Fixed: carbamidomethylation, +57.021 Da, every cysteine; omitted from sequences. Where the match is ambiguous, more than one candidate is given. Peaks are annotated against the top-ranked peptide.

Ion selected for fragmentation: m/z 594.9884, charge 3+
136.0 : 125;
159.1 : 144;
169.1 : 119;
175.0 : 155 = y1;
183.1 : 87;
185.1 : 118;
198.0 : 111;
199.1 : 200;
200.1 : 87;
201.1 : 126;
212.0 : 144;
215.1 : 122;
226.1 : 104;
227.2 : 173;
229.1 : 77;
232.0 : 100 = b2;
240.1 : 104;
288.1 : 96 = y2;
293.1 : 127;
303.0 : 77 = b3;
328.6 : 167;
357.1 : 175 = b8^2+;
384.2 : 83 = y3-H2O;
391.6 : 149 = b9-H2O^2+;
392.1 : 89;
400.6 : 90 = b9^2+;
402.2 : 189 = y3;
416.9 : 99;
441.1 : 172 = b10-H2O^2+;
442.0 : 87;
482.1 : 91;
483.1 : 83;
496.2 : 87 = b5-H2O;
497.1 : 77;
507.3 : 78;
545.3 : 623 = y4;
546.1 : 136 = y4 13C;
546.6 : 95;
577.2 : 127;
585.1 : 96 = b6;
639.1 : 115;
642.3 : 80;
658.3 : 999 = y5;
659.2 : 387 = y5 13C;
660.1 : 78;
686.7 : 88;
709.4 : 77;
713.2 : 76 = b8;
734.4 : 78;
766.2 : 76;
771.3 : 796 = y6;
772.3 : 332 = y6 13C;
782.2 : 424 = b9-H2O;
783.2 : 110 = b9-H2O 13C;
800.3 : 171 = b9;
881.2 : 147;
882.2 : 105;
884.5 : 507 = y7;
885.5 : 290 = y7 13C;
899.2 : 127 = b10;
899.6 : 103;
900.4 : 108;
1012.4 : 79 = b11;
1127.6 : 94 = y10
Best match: ACANPAAGSVILLE(me)NLR
Confidence: 0.90
Calculated monoisotopic mass: 1781.9458 Da | Cleavages seen: 13 of 16 | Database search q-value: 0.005 | Protein: Phosphoglycerate kinase 1 (PGK1, P00558)

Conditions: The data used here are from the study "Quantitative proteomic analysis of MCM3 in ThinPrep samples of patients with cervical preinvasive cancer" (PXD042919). Biological source: Homo sapiens. The digesting enzyme was trypsin. Expect fragment mass errors of up to 0.5 m/z.